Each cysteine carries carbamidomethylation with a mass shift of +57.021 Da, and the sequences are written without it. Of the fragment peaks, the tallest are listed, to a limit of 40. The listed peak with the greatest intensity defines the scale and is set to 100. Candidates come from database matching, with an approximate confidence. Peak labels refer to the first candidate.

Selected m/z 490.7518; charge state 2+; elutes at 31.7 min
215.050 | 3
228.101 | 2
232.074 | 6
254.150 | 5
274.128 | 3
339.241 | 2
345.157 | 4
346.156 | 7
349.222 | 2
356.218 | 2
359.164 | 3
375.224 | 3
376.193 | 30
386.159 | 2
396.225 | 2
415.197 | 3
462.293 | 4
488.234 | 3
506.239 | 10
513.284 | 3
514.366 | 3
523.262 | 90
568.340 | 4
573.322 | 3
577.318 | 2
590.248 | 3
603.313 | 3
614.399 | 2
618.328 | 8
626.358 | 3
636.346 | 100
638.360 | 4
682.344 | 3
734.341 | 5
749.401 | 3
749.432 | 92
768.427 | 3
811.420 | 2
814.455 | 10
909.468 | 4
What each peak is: 232.07 b2, 345.16 b3, 359.16 y4-NH3, 375.22 y7 2+, 376.19 y4, 506.24 y5-NH3, 523.26 y5, 618.33 y6-H2O, 636.35 y6, 749.43 y7, 909.47 y8
Top candidate: ACLLFGGSR
Match confidence: 99%
Alternative assignments: -
Mass error: -1.9 ppm | Backbone bonds with an ion: 5 of 8 | Organism: Mus musculus | Observed mass: 979.489 Da | Peptide ends: one end was not made by the enzyme | Order not shown by the fragments: G6-R9

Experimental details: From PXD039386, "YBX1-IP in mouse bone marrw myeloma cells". Sample: Mus musculus. The sample: material: bone marrow myeloma cells; treatment: immunoprecipitation with anti-YBX1 antibody; extract: YBX1 immunoprecipitate, in-gel trypsin digest. Digestion enzyme: trypsin. The measurements used Q Exactive HF as the mass spectrometer and CID for fragmentation.